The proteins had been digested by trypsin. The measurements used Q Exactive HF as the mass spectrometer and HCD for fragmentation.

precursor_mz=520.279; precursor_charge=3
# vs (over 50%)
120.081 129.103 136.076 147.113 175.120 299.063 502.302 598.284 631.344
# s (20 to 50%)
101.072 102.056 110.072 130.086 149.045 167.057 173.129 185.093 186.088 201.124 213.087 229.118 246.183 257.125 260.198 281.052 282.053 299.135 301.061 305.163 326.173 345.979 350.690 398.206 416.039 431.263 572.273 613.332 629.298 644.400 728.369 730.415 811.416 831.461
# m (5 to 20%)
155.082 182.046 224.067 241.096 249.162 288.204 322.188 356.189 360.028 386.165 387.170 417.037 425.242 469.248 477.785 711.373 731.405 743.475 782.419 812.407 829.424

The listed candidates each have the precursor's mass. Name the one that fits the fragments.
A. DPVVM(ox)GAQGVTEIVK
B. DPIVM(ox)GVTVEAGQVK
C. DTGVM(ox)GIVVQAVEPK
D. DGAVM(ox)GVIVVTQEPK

B

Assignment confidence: 99%
Marked peaks:
immonium Q 101.072
immonium E 102.056
y1-H2O 129.103
y1-NH3 130.086
y1 147.113
a2 185.093
b2 213.087
y2 246.183
int(AGQ) 257.125
b3 326.173
b4 425.242
y4 431.263
y5 502.302
b5 572.273
y6-H2O 613.332
b6 629.298
y6 631.344
b7 728.369
y7 730.415
b8 829.424
y8 831.461